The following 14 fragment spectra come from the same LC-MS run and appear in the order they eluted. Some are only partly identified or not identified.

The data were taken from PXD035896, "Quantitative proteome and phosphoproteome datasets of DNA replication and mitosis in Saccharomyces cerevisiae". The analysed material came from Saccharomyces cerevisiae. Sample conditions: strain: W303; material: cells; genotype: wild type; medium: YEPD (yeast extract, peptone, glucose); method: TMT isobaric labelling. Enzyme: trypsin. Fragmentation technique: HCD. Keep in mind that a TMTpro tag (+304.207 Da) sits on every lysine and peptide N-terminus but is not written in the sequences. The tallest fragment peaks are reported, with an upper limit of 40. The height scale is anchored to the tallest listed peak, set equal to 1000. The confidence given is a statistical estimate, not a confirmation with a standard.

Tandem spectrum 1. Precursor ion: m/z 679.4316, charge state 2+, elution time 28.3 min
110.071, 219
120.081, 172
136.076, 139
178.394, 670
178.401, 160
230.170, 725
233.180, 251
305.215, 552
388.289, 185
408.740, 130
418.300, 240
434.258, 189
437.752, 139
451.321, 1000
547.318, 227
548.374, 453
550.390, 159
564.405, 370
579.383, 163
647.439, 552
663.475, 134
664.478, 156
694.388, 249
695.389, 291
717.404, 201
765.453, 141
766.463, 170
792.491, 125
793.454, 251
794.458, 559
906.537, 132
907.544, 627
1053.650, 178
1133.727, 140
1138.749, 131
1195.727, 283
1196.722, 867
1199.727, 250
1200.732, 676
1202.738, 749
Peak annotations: 120.081 imm. F; 305.215 whole tag; 451.321 y1; 547.318 b3; 564.405 y2; 663.475 y3; 664.478 y3 isotope; 694.388 b4; 695.389 b4 isotope; 793.454 b5; 794.458 b5 isotope; 906.537 b6; 907.544 b6 isotope
Proposed peptide: GANFVLK picked at isotope +1 (good)
Formula: C51[13C]14H107N11[15N]4O15
Theoretical neutral mass: 1355.8422 Da
Share of listed intensity explained: 36%
Order taken from the database: G1-N3

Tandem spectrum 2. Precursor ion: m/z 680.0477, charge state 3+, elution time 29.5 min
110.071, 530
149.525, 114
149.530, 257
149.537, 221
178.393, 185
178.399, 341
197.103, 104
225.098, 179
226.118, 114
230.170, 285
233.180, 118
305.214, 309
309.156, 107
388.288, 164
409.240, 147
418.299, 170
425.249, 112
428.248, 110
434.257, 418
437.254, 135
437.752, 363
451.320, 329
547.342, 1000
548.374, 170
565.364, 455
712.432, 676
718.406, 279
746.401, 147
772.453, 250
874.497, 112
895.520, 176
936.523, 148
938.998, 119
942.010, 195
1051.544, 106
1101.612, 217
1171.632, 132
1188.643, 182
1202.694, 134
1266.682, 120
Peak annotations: 110.071 imm. H; 197.103 int. SH-CO; 225.098 int. SH; 226.118 int. PQ; 305.214 whole tag; 425.249 y4^2; 434.257 b1; 451.320 y1; 547.342 b2; 565.364 y2; 712.432 y3; 772.453 b4; 936.523 y5; 1051.544 y6; 1101.612 b7; 1188.643 b8
Proposed peptide: ELPQTLDSHFNK picked at isotope +1 (firm)
Formula: C79[13C]14H147N19[15N]4O27
Theoretical neutral mass: 2036.1188 Da
Share of listed intensity explained: 54%
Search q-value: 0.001
Order taken from the database: P3-Q4, T5-L6

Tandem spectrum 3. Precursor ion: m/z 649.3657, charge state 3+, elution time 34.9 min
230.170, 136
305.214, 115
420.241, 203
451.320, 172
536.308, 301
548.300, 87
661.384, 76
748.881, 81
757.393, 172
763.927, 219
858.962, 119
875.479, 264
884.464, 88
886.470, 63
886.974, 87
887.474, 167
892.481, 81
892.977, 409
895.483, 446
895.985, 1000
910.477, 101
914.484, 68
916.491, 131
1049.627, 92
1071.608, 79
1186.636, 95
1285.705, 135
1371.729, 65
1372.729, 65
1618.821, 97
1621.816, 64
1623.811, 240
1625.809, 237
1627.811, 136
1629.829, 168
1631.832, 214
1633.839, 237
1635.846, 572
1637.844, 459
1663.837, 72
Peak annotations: no ion series assigned
Proposed peptide: unknown

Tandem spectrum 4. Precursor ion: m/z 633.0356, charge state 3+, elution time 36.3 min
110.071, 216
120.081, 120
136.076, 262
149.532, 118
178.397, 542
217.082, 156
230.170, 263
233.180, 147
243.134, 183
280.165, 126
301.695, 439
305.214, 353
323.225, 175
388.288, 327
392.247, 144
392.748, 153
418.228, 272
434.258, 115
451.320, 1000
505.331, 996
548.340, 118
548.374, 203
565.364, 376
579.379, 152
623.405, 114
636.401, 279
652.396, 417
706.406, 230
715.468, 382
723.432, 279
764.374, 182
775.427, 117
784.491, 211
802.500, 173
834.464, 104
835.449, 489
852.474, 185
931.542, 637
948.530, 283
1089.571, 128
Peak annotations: 217.082 int. SE; 243.134 int. EI; 305.214 whole tag; 392.247 b1; 418.228 y5-NH3^2; 451.320 y1; 505.331 b2; 548.340 y2-NH3; 565.364 y2; 652.396 y3; 706.406 y4-NH3; 715.468 b4; 723.432 y4; 784.491 b5-H2O; 802.500 b5; 834.464 y5-H2O; 835.449 y5-NH3; 852.474 y5; 931.542 b6; 948.530 y6-NH3
Proposed peptide: SLPISEIEASNK picked at isotope +1 (firm)
Formula: C71[13C]14H144N16[15N]4O27
Theoretical neutral mass: 1895.0861 Da
Share of listed intensity explained: 63%
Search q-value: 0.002
Order taken from the database: P3-I4

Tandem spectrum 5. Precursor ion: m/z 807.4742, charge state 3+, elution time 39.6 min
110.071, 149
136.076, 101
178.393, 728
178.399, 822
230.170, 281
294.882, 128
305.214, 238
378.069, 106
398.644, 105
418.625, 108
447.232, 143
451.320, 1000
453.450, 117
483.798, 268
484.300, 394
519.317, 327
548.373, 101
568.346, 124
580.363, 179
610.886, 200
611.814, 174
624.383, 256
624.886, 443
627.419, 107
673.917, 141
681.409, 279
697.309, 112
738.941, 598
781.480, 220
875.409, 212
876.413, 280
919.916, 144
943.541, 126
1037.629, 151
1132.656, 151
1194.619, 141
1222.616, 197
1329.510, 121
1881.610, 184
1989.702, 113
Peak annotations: 136.076 imm. Y; 305.214 whole tag; 451.320 y1; 483.798 b3^2; 484.300 b3^2 isotope; 519.317 b4^2; 580.363 y2; 624.383 b6^2; 624.886 b6^2 isotope; 673.917 b7^2; 681.409 y3; 943.541 y5; 1037.629 b4
Proposed peptide: KNDAPLVEYVTEK picked at isotope +2 (firm)
Formula: C91[13C]21H183N19[15N]6O32
Theoretical neutral mass: 2417.3988 Da
Share of listed intensity explained: 40%
Order taken from the database: K1-D3, P5-L6, Y9-V10

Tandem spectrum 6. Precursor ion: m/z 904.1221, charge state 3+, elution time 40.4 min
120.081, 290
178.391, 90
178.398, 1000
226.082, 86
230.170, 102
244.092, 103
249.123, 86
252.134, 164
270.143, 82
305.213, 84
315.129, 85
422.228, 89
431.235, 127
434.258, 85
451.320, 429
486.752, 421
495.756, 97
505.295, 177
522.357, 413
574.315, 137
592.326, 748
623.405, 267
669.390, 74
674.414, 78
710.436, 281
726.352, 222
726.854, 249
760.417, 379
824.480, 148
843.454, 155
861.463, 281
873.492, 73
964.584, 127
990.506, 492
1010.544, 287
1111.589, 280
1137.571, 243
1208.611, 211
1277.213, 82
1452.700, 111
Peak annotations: 120.081 imm. F; 226.082 int. NE-H2O; 244.092 int. NE; 249.123 int. FT; 252.134 int. PAT-H2O; 270.143 int. PAT; 305.213 whole tag; 315.129 int. ANE; 434.258 b1; 451.320 y1; 505.295 b2; 522.357 y2; 574.315 b3-H2O; 592.326 b3; 623.405 y3; 710.436 y4; 760.417 b5; 824.480 y5; 843.454 b6-H2O; 861.463 b6; 990.506 b7; 1010.544 y7; 1111.589 y8; 1137.571 b8; 1208.611 b9
Proposed peptide: EASPATEFANEFTGENSTAK picked at isotope +1 (firm)
Formula: C105[13C]14H183N25[15N]4O42
Theoretical neutral mass: 2708.3426 Da
Share of listed intensity explained: 67%
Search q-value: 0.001
Order taken from the database: P4-A5, N10-F12, G14-E15

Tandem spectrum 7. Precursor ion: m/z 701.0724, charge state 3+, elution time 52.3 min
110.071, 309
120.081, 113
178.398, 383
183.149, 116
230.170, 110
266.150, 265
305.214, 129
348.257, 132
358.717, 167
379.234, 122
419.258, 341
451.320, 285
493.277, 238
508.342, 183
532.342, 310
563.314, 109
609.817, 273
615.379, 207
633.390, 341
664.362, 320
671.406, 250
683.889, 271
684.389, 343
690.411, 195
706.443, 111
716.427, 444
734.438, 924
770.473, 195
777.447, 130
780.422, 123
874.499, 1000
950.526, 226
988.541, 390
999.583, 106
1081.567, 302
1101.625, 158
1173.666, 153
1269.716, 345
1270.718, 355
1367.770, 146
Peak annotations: 266.150 int. PPA; 305.214 whole tag; 379.234 int. PPAL; 419.258 b1; 493.277 int. PPALN; 532.342 b2; 563.314 y5; 615.379 b3-H2O; 633.390 b3; 664.362 y6; 683.889 y13^2; 684.389 y13^2 isotope; 706.443 a4; 716.427 b4-H2O; 734.438 b4; 777.447 y7; 874.499 y8; 988.541 y9; 999.583 b7; 1101.625 y10; 1269.716 y12; 1270.718 y12 isotope
Proposed peptide: NLTTPPALNPLTTSISR picked at isotope +1 (firm)
Formula: C86[13C]7H159N23[15N]2O29
Theoretical neutral mass: 2099.1911 Da
Share of listed intensity explained: 66%
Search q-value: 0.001
Order taken from the database: P6-A7, T13-R17

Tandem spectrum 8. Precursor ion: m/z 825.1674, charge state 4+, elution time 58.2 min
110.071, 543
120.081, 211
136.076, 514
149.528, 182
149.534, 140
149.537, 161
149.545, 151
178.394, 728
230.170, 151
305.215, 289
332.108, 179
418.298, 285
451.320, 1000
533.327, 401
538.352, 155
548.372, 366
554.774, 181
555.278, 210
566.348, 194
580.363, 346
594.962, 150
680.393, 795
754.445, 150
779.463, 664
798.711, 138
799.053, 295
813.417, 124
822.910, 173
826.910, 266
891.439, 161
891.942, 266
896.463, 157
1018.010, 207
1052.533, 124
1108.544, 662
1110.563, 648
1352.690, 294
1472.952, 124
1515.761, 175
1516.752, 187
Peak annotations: 110.071 imm. H; 120.081 imm. F; 136.076 imm. Y; 305.215 whole tag; 332.108 int. TDD; 418.298 b1; 451.320 y1; 533.327 b2; 554.774 y7^2; 555.278 y7^2 isotope; 566.348 y2; 680.393 b3; 779.463 b4; 822.910 y12^2; 826.910 b11^2; 891.439 y13^2; 891.942 y13^2 isotope; 896.463 y5; 1018.010 b15-NH3^2; 1108.544 y7; 1110.563 b7; 1352.690 b9; 1515.761 b10; 1516.752 b10 isotope
Proposed peptide: LDFVTDDLEYHLANTHPDDTNDK picked at isotope +1 (good)
Formula: C132[13C]14H220N32[15N]4O50
Theoretical neutral mass: 3295.6130 Da
Share of listed intensity explained: 71%
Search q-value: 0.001
Order taken from the database: T5-D7, L8-E9, L12-H16, P17-D18, D19-N21

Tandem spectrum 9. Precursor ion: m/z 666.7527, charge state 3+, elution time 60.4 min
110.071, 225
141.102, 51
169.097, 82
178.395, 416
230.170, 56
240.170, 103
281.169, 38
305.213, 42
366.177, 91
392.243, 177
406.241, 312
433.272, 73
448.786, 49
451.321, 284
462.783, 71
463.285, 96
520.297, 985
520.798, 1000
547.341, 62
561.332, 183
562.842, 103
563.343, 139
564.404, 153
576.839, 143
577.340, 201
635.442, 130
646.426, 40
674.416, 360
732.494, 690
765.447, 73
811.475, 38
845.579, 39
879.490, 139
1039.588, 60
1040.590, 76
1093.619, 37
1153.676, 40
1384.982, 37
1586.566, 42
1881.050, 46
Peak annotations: 110.071 imm. H; 141.102 int. PA-CO; 169.097 int. PA; 305.213 whole tag; 366.177 int. HLD; 406.241 b4^2; 433.272 b1; 451.321 y1; 462.783 b5^2; 463.285 b5^2 isotope; 520.297 b6^2; 520.798 b6^2 isotope; 561.332 b2; 564.404 y2; 576.839 b7^2; 577.340 b7^2 isotope; 635.442 y3; 646.426 a3; 674.416 b3; 732.494 y4; 765.447 b11-NH3^2; 811.475 b4; 845.579 y5; 1039.588 b6; 1040.590 b6 isotope
Proposed peptide: QQLHLDLLPAIK picked at isotope +1 (firm)
Formula: C80[13C]14H159N19[15N]4O23
Theoretical neutral mass: 1996.2330 Da
Share of listed intensity explained: 79%
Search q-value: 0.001
Order taken from the database: none

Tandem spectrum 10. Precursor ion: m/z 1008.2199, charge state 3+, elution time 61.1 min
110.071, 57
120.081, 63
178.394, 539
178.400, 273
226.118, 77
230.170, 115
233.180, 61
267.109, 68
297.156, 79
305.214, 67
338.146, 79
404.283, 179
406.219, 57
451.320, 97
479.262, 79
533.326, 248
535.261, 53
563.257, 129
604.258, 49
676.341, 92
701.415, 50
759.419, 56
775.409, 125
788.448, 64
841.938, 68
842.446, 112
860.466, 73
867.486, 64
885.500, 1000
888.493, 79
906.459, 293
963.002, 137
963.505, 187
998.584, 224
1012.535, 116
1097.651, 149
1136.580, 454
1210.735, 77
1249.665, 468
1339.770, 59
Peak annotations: 110.071 imm. H; 120.081 imm. F; 226.118 int. PQ; 267.109 int. HE; 297.156 int. PQA; 305.214 whole tag; 338.146 int. AHE; 404.283 b1; 451.320 y1; 479.262 int. HEIV; 533.326 b2; 563.257 int. PQAHE; 604.258 int. PETFE; 676.341 int. PQAHEI; 701.415 y3; 759.419 b4; 788.448 y4; 841.938 b12^2; 842.446 b12^2 isotope; 860.466 b5; 867.486 y5-H2O; 885.500 y5; 906.459 b13^2; 963.002 b14^2; 963.505 b14^2 isotope; 998.584 y6; 1012.535 b15^2; 1097.651 y7; 1136.580 b7; 1210.735 y8; 1249.665 b8; 1339.770 y9
Proposed peptide: VEPETFEIPQAHEIVIPSYSK picked at isotope +1 (firm)
Formula: C127[13C]14H219N27[15N]4O41
Theoretical neutral mass: 3020.6356 Da
Share of listed intensity explained: 79%
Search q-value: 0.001
Order taken from the database: P3-E4, F6-E7, P9-H12, Y19-S20

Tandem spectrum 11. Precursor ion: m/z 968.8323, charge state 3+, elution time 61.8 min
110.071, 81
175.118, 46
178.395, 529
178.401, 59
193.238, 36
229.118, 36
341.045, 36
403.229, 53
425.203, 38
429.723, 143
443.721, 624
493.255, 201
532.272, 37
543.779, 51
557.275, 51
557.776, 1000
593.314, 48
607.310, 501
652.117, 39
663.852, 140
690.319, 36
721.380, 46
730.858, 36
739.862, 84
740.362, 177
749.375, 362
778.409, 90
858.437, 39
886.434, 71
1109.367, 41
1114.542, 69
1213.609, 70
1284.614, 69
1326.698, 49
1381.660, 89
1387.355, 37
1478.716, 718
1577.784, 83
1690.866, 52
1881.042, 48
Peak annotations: 110.071 imm. H; 175.118 y1; 229.118 int. VE; 403.229 y3; 425.203 int. PPTE; 443.721 b5^2; 493.255 b6^2; 532.272 y4; 557.776 b7^2; 607.310 b8^2; 663.852 b9^2; 721.380 a4; 730.858 y12-H2O^2; 739.862 y12^2; 740.362 y12^2 isotope; 749.375 b4; 778.409 y6; 858.437 a5; 886.434 b5; 1114.542 b7; 1213.609 b8; 1284.614 y10; 1326.698 b9; 1381.660 y11; 1478.716 y12; 1577.784 y13; 1690.866 y14
Proposed peptide: NNSEHVEVLVPPTEFEFVEVER picked at isotope +1 (firm)
Formula: C124[13C]7H200N30[15N]2O42
Theoretical neutral mass: 2902.4673 Da
Share of listed intensity explained: 81%
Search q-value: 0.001
Order taken from the database: N1-E4, T13-E16, F17-V18, V20-E21

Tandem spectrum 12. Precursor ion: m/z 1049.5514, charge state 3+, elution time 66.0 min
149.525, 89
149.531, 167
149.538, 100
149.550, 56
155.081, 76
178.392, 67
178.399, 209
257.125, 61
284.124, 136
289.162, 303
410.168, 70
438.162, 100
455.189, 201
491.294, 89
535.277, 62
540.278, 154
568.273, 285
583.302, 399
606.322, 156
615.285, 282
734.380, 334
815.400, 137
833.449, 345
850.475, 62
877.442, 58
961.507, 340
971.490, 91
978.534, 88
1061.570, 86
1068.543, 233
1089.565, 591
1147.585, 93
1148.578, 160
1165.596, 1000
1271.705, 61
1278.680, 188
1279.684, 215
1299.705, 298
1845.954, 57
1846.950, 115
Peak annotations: 155.081 int. PG; 257.125 int. QQ; 284.124 int. PGE; 289.162 y3; 455.189 int. PGEGN; 491.294 b1; 568.273 int. PGEGNI; 583.302 y12^2; 606.322 b2; 615.285 y6; 734.380 b3; 815.400 y8; 833.449 b4; 961.507 b5; 971.490 y10; 1061.570 a6; 1068.543 y11; 1089.565 b6; 1147.585 y12-H2O; 1148.578 y12-NH3; 1165.596 y12; 1271.705 a8; 1278.680 y13; 1279.684 y13 isotope; 1299.705 b8; 1845.954 y19; 1846.950 y19 isotope
Proposed peptide: WDQVQQPLPGEGNILPPGVSLPNDGGR picked at isotope +2 (firm)
Formula: C133[13C]7H219N37[15N]2O43
Theoretical neutral mass: 3143.6325 Da
Share of listed intensity explained: 83%
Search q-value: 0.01
Order taken from the database: P7-L8, P9-I14, G18-V19, S20-L21, P22-D24, G25-R27

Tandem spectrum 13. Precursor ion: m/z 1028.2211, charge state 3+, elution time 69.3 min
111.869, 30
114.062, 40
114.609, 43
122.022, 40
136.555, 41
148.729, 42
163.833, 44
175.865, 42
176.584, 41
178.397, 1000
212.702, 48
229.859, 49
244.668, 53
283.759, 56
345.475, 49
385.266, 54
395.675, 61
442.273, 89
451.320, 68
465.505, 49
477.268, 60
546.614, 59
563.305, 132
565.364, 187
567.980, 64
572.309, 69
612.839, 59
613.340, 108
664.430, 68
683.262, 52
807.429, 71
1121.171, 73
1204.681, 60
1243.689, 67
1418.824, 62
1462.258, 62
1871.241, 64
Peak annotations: 442.273 b1; 451.320 y1; 563.305 b7-H2O^2; 565.364 y3; 572.309 b7^2; 612.839 b8-H2O^2; 613.340 b8-H2O^2 isotope; 664.430 y4; 807.429 b11^2; 1204.681 y9
Proposed peptide: HPQEVFTVIEEYTPISENVGGK picked at isotope +1 (good)
Formula: C127[13C]14H219N29[15N]4O43
Theoretical neutral mass: 3080.6316 Da
Share of listed intensity explained: 28%
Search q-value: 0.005
Order taken from the database: P2-T7, V8-E11, Y12-T13, P14-N18

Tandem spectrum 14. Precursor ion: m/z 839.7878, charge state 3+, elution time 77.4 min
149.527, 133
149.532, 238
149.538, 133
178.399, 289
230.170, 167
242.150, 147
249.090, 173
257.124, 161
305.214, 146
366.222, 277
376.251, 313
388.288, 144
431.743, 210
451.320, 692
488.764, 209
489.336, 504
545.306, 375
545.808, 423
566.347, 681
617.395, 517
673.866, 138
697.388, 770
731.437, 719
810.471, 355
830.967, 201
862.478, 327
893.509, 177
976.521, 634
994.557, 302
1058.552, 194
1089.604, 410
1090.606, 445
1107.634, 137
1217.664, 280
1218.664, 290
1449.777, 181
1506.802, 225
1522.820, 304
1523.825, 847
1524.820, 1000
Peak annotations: 242.150 int. LQ; 249.090 int. TM(ox); 257.124 int. QQ; 305.214 whole tag; 376.251 b1; 451.320 y1; 489.336 b2; 566.347 y2; 617.395 b3; 697.388 y3; 731.437 b4; 810.471 y4; 862.478 b5; 893.509 y5-CH4SO; 976.521 b6; 994.557 y6-CH4SO; 1058.552 y6; 1089.604 b7; 1090.606 b7 isotope; 1107.634 y7-CH4SO; 1217.664 b8; 1218.664 b8 isotope; 1522.820 y10-H2O; 1523.825 y10-NH3; 1524.820 y10-NH3 isotope
Proposed peptide: ALQNMNLQQITM(ox)IMDK picked at isotope +1 (fair); or ALQNMNLQQ(deam)ITM(ox)IMDK (speculative)